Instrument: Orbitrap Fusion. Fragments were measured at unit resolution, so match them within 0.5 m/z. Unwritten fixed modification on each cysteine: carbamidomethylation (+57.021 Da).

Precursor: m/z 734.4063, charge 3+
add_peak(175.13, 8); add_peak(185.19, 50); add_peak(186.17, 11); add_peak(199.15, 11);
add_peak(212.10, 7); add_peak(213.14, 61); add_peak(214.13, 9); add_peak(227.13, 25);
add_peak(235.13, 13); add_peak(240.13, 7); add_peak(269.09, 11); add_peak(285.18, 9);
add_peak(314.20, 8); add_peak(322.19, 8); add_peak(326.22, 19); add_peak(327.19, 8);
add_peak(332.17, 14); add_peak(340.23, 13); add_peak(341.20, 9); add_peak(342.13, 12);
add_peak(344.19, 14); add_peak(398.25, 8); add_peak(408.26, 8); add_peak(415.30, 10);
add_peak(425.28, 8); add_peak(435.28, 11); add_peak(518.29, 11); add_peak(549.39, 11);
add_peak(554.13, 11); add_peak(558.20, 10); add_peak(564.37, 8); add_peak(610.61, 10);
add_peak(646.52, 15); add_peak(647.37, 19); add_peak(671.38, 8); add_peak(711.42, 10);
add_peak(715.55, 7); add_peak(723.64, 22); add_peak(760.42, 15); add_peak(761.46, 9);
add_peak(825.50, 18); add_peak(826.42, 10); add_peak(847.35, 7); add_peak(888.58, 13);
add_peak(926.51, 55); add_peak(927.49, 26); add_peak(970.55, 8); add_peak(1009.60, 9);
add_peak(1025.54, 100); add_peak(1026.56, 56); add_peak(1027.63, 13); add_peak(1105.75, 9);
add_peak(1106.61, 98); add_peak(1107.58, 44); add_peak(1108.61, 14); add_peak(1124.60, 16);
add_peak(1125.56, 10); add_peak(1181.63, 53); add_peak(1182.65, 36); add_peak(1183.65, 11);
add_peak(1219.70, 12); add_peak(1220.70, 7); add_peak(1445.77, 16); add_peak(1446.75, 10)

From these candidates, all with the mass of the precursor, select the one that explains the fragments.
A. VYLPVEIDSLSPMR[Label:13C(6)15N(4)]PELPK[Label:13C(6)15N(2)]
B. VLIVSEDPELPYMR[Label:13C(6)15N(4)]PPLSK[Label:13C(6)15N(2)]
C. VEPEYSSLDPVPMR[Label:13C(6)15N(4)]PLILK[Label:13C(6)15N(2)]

Choice B, VLIVSEDPELPYMR[Label:13C(6)15N(4)]PPLSK[Label:13C(6)15N(2)]. For the b and y ions, the match counts are 1 for A, 14 for B and 3 for C.

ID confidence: 0.99
Assigned peaks: 549.39 y5, 715.55 y6, 1009.60 y8, 1106.61 y9, 554.13 y9^2, 1219.70 y10, 610.61 y10^2, 1445.77 y12, 723.64 y12^2, 213.14 b2, 326.22 b3, 425.28 b4, 435.28 y4-NH3, 185.19 a2, 825.50 a8, 1107.58 y9+i, 1220.70 y10+i, 1446.75 y12+i